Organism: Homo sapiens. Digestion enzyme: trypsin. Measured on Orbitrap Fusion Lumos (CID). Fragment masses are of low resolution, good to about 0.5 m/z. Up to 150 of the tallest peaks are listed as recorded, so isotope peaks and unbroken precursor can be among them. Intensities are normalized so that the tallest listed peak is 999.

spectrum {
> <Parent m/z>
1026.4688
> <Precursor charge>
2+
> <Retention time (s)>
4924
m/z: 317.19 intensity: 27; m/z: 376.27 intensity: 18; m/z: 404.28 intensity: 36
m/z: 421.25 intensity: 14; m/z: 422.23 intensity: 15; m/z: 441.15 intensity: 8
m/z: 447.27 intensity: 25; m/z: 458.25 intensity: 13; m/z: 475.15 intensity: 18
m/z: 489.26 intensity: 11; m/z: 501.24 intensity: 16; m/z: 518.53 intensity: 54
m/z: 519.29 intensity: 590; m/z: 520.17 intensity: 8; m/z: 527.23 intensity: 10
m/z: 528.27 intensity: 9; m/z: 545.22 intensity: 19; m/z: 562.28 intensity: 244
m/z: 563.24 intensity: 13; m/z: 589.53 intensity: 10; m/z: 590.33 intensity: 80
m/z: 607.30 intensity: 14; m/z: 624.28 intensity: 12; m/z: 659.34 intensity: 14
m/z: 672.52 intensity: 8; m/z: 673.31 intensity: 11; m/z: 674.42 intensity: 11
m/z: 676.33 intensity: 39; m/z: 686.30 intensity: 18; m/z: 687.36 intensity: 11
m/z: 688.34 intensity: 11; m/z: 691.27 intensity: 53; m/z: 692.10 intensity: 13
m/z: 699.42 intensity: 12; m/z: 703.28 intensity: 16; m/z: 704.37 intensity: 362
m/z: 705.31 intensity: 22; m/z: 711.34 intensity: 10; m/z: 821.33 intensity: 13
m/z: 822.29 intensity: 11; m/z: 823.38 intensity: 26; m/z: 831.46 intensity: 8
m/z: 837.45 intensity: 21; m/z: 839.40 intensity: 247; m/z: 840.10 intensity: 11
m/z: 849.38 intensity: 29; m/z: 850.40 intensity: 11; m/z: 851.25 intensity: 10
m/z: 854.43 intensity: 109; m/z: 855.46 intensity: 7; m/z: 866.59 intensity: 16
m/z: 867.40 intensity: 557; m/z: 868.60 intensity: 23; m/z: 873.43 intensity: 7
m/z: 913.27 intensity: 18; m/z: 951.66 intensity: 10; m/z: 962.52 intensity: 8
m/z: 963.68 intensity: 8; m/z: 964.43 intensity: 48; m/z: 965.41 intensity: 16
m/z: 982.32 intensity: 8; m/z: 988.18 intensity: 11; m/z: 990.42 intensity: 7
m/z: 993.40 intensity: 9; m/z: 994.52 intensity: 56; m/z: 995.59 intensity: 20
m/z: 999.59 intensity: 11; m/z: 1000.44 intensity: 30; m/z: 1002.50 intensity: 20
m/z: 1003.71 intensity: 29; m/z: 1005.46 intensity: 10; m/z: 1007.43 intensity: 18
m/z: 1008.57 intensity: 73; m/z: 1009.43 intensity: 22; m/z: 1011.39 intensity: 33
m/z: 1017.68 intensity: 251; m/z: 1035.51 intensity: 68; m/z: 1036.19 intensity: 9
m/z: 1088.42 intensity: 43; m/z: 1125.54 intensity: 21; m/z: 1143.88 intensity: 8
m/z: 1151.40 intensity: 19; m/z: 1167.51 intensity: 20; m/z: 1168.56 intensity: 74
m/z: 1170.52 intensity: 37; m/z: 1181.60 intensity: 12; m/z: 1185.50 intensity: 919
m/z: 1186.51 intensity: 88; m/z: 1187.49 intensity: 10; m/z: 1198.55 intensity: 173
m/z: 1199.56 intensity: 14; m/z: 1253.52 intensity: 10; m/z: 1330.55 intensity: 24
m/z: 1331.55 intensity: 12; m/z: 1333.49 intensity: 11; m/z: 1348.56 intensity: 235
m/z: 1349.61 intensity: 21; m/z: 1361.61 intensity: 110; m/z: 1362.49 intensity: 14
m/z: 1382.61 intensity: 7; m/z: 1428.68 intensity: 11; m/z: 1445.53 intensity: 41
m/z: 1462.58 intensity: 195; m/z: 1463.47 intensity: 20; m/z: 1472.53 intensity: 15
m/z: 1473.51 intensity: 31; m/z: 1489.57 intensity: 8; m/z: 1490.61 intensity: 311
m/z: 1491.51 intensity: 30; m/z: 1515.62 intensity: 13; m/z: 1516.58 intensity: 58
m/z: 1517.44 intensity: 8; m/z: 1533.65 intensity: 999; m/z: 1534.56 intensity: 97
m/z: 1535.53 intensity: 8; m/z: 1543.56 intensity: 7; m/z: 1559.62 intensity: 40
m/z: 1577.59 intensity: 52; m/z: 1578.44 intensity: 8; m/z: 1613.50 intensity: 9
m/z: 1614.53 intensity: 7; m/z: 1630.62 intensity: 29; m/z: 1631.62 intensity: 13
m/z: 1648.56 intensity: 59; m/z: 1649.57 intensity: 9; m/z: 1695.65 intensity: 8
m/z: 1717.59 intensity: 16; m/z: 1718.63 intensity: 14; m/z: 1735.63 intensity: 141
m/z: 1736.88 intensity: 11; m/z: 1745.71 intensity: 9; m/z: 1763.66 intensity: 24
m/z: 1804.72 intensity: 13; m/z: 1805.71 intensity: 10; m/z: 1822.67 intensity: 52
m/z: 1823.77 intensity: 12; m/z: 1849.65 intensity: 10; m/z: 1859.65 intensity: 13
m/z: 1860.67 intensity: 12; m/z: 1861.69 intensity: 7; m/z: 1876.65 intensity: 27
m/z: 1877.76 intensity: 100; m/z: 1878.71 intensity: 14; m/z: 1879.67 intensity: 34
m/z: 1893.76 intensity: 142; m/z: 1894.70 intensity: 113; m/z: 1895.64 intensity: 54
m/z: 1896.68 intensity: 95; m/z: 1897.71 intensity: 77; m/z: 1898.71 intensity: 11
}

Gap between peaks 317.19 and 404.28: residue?
The gap is 87.09, which matches serine (S), residue mass 87.03.

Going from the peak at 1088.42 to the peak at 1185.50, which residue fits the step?
They sit 97.08 apart, and that matches proline (P) (residue mass 97.05).

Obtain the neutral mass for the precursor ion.
(m/z − 1.00728) × 2 = 2050.923 Da.

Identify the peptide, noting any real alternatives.
1) [TMT6plex]-SSDANYPAYYESWNR, confident

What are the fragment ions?
317.19 is b1; 404.28 is b2; 519.29 is b3; 520.17 is b3 M+1; 562.28 is y4; 563.24 is y4 M+1; 590.33 is b4; 676.33 is a5; 691.27 is y5; 692.10 is y5 M+1; 704.37 is b5; 705.31 is b5 M+1; 837.45 is y6-NH3; 839.40 is a6; 849.38 is b6-H2O; 854.43 is y6; 855.46 is y6 M+1; 867.40 is b6; 868.60 is b6 M+1; 964.43 is b7; 965.41 is b7 M+1; 1000.44 is y7-NH3; 1017.68 is prec-H2O(2+); 1035.51 is b8; 1088.42 is y8; 1168.56 is y9-NH3; 1170.52 is a9; 1185.50 is y9; 1186.51 is y9 M+1; 1198.55 is b9; 1199.56 is b9 M+1; 1330.55 is y10-H2O; 1348.56 is y10; 1349.61 is y10 M+1; 1361.61 is b10; 1362.49 is b10 M+1; 1445.53 is y11-NH3; 1462.58 is y11; 1463.47 is y11 M+1; 1490.61 is b11; 1491.51 is b11 M+1; 1516.58 is y12-NH3; 1517.44 is y12-NH3 M+1; 1533.65 is y12; 1534.56 is y12 M+1; 1559.62 is b12-H2O; 1577.59 is b12; 1578.44 is b12 M+1; 1630.62 is y13-H2O; 1631.62 is y13-H2O M+1; 1648.56 is y13; 1649.57 is y13 M+1; 1735.63 is y14; 1763.66 is b13; 1877.76 is b14; 1878.71 is b14 M+1

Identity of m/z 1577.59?
m/z: 1577.59 | Ion: b12 | Description: the first 12 residues (SSDANYPAYYES), charge 1+